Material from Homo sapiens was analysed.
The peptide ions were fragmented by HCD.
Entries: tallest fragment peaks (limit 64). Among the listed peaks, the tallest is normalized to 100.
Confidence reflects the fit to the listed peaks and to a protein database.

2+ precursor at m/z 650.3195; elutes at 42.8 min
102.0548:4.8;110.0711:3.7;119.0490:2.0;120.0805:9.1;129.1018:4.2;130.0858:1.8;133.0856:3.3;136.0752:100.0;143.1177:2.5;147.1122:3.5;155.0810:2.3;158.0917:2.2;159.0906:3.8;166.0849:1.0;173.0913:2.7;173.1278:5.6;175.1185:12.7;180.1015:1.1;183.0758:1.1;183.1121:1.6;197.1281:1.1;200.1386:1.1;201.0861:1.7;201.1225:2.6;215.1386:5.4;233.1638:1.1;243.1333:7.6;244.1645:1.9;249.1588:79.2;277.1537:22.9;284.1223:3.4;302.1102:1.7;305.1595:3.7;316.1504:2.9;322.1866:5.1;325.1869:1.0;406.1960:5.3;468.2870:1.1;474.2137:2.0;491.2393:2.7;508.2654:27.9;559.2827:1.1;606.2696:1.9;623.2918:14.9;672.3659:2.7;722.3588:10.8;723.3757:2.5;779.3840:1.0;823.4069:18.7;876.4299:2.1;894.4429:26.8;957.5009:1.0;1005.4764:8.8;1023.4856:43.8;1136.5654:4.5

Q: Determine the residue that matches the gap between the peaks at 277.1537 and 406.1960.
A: It works out to 129.0423, which fits glutamate (E) (residue mass 129.0426).

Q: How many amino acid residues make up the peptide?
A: Number of residues: 10.

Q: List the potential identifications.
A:
1. YLEATVDWFR: 99%

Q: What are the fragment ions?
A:
102.0548: imm(E)
120.0805: imm(F)
136.0752: imm(Y)
155.0810: int AT-H2O
158.0917: y1-NH3
159.0906: imm(W)
173.0913: int AT
173.1278: int TV-CO
175.1185: y1
183.0758: int EA-H2O
183.1121: int TV-H2O
201.0861: int EA
201.1225: int TV
215.1386: int LE-CO
243.1333: int LE
249.1588: a2
277.1537: b2
302.1102: int DW
305.1595: y2-NH3
316.1504: int TVD
322.1866: y2
406.1960: b3
491.2393: y3-NH3
508.2654: y3
606.2696: y4-NH3
623.2918: y4
722.3588: y5
823.4069: y6
876.4299: y7-H2O
894.4429: y7
1005.4764: y8-H2O
1023.4856: y8
1136.5654: y9

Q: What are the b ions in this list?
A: b2 and b3.

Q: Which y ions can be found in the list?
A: y1, y2, y3, y4, y5, y6, y7, y8 and y9.

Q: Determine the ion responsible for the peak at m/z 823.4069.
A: m/z 823.4069: y6, the last 6 residues (TVDWFR), charge 1+.